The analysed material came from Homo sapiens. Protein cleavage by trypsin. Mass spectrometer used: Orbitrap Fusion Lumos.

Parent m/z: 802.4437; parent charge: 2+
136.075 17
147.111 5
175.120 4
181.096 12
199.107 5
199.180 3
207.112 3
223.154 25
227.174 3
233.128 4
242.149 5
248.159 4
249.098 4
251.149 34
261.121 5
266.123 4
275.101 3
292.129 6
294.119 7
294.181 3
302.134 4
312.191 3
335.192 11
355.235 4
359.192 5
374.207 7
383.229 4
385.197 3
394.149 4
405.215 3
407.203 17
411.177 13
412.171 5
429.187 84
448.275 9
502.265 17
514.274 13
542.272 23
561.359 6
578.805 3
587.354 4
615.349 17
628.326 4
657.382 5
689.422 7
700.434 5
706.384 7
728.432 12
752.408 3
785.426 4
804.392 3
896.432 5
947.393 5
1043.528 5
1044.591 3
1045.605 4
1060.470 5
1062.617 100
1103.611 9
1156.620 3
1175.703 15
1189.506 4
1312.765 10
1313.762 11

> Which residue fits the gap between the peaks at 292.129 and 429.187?
They sit 137.058 apart, and that matches histidine (H) (residue mass 137.059).

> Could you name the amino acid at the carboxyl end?
K, that is, lysine.

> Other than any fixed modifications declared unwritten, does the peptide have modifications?
No modifications to list.

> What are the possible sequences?
YQHLPYIQILSTK - 0.99

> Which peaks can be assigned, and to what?
136.075 is Imm-Y, 147.111 is y_1, 199.180 is internal-IL-CO, 223.154 is internal-HL-CO, 227.174 is internal-IL, 233.128 is internal-PY-CO, 242.149 is internal-IQ, 248.159 is y_2, 251.149 is internal-HL, 261.121 is internal-PY, 266.123 is internal-QH, 275.101 is b_2-NH3, 292.129 is b_2, 335.192 is y_3, 355.235 is internal-IQI, 374.207 is internal-LPY, 405.215 is internal-YIQ, 411.177 is b_3-H2O, 429.187 is b_3, 448.275 is y_4, 502.265 is internal-PYIQ, 514.274 is a_4, 542.272 is b_4, 561.359 is y_5, 578.805 is b_9(2+), 615.349 is internal-PYIQI, 689.422 is y_6, 728.432 is internal-PYIQIL, 1043.528 is b_8, 1062.617 is y_9, 1156.620 is b_9, 1175.703 is y_10, 1312.765 is y_11, 1313.762 is y_11 isotope

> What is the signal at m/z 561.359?
At m/z 561.359 the ion is y_5, which denotes the last 5 residues (ILSTK), charge 1+.

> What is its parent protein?
Inositol polyphosphate 5-phosphatase K (INPP5K, Q9BT40), residues 104 to 116.

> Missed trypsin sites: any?
No.

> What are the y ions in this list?
y1, y2, y3, y4, y5, y6, y9, y10 and y11.